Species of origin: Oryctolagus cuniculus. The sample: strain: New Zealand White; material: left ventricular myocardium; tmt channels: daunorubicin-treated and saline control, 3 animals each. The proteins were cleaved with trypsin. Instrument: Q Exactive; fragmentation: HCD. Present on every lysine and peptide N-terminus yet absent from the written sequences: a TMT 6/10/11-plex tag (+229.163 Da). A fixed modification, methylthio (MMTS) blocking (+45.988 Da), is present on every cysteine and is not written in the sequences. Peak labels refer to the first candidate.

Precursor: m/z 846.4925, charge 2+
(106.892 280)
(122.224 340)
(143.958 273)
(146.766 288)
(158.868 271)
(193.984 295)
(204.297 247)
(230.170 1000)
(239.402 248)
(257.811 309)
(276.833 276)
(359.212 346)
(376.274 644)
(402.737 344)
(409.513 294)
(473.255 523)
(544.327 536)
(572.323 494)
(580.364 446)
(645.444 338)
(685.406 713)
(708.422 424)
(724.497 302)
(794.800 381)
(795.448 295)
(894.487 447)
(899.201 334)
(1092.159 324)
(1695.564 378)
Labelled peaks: 230.170 -> intact tag, 685.406 -> b4, 376.274 -> y1, 544.327 -> a3, 473.255 -> b2, 572.323 -> b3, 894.487 -> y7, 580.364 -> y3, 708.422 -> y5, 359.212 -> b1
First choice: ENVLLGEGAGFK (almost certain, 99%)
Mods: only the fixed ones
Elemental formula: C71[13C]8H128N16[15N]2O22
Monoisotopic mass: 1690.9660 Da
Mass error: +2.6 ppm
Share of listed intensity explained: 49%
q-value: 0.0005
Source protein: Medium-chain specific acyl-CoA dehydrogenase, mitochondrial (ACADM, U3KM39)
Species: Oryctolagus cuniculus
Measured neutral mass: 1690.970 Da
Residues the ladder does not order: G6-E7, G8-A9, G10-F11